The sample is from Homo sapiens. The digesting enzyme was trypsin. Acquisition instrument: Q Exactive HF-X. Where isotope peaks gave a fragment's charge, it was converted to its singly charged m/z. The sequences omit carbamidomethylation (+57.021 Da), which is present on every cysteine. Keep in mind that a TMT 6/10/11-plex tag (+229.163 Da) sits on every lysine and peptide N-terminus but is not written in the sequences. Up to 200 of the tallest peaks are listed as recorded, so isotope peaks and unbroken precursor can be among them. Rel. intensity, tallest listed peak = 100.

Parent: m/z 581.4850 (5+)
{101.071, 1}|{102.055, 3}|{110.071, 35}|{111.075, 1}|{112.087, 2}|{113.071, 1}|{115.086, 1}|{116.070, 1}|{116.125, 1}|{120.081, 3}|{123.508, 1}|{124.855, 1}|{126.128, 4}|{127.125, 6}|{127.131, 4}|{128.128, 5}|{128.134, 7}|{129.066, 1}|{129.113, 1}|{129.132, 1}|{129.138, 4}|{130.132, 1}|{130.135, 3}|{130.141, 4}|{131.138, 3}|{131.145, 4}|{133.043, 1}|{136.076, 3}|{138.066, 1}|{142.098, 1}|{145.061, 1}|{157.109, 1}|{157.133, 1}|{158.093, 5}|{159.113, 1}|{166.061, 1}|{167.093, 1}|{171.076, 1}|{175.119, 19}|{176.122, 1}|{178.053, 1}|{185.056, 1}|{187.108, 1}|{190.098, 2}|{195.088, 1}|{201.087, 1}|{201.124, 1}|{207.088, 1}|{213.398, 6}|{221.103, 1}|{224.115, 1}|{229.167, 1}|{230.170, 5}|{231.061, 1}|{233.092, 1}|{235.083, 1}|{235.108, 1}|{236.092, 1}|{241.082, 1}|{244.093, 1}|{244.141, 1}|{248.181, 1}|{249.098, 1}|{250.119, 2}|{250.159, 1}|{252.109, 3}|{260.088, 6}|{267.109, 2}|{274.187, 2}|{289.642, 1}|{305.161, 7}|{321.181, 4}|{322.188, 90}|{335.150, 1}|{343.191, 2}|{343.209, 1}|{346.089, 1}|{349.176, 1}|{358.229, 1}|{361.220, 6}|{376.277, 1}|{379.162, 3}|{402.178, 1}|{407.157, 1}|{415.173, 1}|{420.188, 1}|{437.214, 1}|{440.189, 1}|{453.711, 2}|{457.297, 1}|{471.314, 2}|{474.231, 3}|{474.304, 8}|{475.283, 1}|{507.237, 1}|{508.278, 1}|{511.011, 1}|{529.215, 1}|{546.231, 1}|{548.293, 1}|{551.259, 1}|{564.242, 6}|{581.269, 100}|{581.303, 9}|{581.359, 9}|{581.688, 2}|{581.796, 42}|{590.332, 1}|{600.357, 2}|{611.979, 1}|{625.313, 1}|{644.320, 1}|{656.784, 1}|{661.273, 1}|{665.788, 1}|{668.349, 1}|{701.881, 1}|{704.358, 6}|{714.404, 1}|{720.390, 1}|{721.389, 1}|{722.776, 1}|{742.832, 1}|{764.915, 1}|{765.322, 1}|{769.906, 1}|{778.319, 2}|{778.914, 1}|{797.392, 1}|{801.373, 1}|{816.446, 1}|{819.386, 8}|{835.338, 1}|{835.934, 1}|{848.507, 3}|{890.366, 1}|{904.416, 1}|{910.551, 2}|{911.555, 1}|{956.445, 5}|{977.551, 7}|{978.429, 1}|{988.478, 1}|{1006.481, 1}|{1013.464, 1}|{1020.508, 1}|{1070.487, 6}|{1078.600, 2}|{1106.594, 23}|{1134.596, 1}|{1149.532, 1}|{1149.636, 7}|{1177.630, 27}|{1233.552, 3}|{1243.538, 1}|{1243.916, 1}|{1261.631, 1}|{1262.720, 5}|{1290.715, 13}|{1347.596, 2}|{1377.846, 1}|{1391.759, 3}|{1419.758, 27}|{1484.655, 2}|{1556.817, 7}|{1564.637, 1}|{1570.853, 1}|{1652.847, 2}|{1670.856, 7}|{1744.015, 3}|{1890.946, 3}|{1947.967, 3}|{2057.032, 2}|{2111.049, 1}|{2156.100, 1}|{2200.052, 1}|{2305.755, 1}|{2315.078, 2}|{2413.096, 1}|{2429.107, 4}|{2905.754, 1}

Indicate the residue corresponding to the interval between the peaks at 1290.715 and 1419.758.
The step is 129.043; glutamate (E) has residue mass 129.043 and matches it.

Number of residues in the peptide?
The peptide is 21 residues long.

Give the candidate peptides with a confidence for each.
CTKEEAIEHNYGGHDDDLSVR (very high, 99%)

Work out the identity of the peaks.
102.06 [E immonium], 110.07 [H immonium], 111.08 [H immonium+i], 112.09 [R-NH3 immonium], 126.13 [reporter], 127.13 [reporter], 127.13 [reporter], 128.13 [reporter], 128.13 [reporter], 129.11 [R immonium], 129.13 [reporter], 129.14 [reporter], 130.13 [reporter], 130.14 [reporter], 130.14 [reporter], 131.14 [reporter], 131.15 [reporter], 133.04 [C(cam) immonium], 136.08 [Y immonium], 157.11 [y1-H2O], 158.09 [y1-NH3], 159.11 [internal SV-CO], 167.09 [internal GH-CO], 175.12 [y1], 176.12 [y1+i], 187.11 [internal SV], 195.09 [internal GH], 201.09 [internal EA], 201.12 [internal LS], 224.12 [internal HN-CO], 230.17 [cleaved tag], 231.06 [internal DD], 249.10 [internal EH-H2O], 252.11 [internal HN], 267.11 [internal EH], 274.19 [y2], 343.21 [y3-H2O], 346.09 [internal DDD], 361.22 [y3], 415.17 [internal HNY], 474.30 [y4], 507.24 [y9^2], 611.98 [b11^3], 665.79 [y12-NH3^2], 704.36 [y6], 742.83 [y13^2], 769.91 [b9-H2O^2], 778.91 [b9^2], 801.37 [y7-H2O], 819.39 [y7], 835.93 [b10^2], 848.51 [b3], 956.45 [y8], 977.55 [b4], 1013.46 [y9], 1070.49 [y10], 1078.60 [a5], 1106.59 [b5], 1149.53 [b16-NH3^2], 1149.64 [a6], 1177.63 [b6], 1233.55 [y11], 1262.72 [a7], 1290.72 [b7], 1347.60 [y12], 1391.76 [a8], 1419.76 [b8], 1484.66 [y13], 1556.82 [b9], 1652.85 [b10-H2O], 1670.86 [b10], 1890.95 [b12], 1947.97 [b13], 2200.05 [b15], 2315.08 [b16], 2413.10 [b17-NH3]

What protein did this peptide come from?
Ubiquitin carboxyl-terminal hydrolase 7 (USP7, Q93009), residues 488 to 508.